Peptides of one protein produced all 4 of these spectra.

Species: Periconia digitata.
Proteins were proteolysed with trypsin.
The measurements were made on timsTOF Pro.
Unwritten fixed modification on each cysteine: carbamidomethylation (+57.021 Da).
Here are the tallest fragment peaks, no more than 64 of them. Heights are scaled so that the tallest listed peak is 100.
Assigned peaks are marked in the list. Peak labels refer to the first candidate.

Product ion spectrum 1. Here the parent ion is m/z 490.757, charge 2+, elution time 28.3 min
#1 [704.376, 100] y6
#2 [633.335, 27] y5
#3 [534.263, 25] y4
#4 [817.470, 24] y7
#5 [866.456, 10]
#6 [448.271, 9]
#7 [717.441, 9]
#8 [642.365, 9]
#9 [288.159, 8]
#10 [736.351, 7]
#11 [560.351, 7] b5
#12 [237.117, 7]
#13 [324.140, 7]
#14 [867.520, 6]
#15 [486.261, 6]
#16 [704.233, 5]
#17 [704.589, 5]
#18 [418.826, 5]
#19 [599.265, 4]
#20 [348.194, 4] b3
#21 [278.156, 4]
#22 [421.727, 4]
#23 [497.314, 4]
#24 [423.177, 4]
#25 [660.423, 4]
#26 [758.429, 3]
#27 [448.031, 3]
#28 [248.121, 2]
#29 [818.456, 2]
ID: YLAVLMDR
Confidence: 0.99
Runners-up: nothing close

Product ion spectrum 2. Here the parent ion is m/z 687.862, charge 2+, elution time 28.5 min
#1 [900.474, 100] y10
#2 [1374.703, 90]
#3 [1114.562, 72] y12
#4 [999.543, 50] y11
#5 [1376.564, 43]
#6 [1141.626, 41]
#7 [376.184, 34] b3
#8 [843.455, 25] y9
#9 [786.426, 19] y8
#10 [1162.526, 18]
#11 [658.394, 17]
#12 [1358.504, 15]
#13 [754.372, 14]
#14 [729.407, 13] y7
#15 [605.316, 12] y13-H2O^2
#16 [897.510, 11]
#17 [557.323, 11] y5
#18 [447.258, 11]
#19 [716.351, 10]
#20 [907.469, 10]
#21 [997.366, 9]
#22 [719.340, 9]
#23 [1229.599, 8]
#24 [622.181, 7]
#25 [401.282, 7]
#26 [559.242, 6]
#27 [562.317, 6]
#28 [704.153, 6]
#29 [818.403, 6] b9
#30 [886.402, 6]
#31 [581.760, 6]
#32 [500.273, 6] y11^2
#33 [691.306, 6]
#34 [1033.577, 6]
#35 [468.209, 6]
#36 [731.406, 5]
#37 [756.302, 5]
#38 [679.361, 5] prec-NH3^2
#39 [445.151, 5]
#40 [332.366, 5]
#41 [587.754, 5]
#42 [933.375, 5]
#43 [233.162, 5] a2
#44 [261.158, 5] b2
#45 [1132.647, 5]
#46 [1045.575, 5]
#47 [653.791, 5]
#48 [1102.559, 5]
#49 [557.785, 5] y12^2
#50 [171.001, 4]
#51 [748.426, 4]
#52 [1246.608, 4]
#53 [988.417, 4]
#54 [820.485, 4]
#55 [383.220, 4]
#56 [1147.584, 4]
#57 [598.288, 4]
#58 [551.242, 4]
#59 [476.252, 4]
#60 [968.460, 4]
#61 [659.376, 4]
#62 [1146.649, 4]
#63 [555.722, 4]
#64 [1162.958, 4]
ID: FLDVGGGATPEAIK
Confidence: 0.99
Runners-up: nothing close

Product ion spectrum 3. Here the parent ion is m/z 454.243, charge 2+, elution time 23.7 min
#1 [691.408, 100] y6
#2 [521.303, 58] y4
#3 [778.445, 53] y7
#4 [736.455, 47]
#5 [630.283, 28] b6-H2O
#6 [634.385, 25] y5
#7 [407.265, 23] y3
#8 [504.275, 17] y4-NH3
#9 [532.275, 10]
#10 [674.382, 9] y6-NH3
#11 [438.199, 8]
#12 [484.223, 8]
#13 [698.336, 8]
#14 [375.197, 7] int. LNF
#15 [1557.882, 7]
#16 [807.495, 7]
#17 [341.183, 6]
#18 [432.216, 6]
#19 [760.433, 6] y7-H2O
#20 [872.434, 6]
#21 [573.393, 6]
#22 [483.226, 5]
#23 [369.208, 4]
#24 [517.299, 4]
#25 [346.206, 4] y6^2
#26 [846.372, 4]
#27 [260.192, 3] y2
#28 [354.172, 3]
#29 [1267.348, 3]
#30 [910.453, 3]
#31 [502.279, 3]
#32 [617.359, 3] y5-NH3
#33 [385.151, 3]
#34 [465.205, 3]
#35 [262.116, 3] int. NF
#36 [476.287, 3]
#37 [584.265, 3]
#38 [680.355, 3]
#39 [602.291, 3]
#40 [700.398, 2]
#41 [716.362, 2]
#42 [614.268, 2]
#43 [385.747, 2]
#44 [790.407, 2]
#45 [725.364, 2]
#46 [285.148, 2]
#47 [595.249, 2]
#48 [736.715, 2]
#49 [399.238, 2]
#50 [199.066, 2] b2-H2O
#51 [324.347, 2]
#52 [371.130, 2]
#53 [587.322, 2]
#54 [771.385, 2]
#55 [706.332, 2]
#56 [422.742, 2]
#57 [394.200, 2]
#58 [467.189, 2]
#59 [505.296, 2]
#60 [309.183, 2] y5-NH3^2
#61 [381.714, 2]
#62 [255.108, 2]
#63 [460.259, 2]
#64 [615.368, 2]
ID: ESGLNFIK
Confidence: 0.99
Runners-up: nothing close

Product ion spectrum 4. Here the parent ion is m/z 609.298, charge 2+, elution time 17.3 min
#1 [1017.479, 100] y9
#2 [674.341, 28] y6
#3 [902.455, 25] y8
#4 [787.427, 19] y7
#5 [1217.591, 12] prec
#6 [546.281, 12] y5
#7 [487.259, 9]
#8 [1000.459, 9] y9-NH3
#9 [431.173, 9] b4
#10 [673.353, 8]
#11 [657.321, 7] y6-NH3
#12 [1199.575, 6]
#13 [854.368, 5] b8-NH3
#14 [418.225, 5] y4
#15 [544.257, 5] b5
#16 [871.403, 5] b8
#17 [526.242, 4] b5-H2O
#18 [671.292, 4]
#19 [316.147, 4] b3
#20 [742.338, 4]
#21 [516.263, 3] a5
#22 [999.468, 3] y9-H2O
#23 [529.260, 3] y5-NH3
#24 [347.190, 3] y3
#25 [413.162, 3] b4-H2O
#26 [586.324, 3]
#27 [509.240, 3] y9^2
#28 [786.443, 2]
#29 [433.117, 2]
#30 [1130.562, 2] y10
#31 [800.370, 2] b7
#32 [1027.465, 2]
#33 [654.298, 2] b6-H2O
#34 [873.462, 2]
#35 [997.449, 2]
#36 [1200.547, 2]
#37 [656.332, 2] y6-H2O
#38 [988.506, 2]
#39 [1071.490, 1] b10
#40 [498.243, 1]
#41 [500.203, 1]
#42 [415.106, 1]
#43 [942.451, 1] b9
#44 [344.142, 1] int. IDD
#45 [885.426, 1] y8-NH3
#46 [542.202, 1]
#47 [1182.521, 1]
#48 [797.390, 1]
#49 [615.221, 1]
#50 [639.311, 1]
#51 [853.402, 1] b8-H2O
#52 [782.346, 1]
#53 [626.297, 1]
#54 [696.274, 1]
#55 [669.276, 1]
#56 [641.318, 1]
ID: SIDDLQQAAEK
Confidence: 0.99
Runners-up: nothing close

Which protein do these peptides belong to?
Succinate--CoA ligase [ADP-forming] subunit beta, mitochondrial (PDIGIT_LOCUS13543, A0A9W4UTC5).

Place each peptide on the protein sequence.
YLAVLMDR (148-155), ESGLNFIK (286-293), FLDVGGGATPEAIK (325-338), SIDDLQQAAEK (409-419).

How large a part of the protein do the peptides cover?
Together they cover 41 out of 443 residues (9%).